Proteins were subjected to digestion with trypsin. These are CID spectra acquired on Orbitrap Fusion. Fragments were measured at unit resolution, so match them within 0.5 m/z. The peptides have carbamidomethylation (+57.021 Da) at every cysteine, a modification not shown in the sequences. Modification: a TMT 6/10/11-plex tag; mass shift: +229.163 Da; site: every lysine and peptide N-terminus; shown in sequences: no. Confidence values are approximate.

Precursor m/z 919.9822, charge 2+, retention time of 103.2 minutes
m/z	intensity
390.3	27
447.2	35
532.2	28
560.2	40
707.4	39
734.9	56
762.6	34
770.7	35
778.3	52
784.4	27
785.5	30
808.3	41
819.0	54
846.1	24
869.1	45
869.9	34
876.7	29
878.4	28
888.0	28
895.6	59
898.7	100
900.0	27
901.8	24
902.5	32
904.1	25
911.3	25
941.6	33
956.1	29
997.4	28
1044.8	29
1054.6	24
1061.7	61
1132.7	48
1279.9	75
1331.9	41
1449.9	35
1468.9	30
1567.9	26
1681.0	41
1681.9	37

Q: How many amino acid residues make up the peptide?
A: Length: 13 residues.

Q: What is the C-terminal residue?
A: Arginine (R)

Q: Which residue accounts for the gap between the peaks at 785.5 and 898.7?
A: Spacing 113.2 -> leucine or isoleucine (L/I), residue mass 113.1.

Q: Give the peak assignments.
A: y6 (785.5), y7 (898.7), y8 (1061.7), y9 (1132.7), y10 (1279.9), y12 (1449.9), b1 (390.3), b2 (447.2), b3 (560.2), b4 (707.4), b5 (778.3), b6 (941.6), b7 (1054.6), b9 (1331.9), b10 (1468.9), b10^2 (734.9), b11 (1567.9), b11^2 (784.4), a3 (532.2), precursor-H2O^2 (911.3)

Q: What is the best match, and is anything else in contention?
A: CGIFAYLNYHVPR (99%)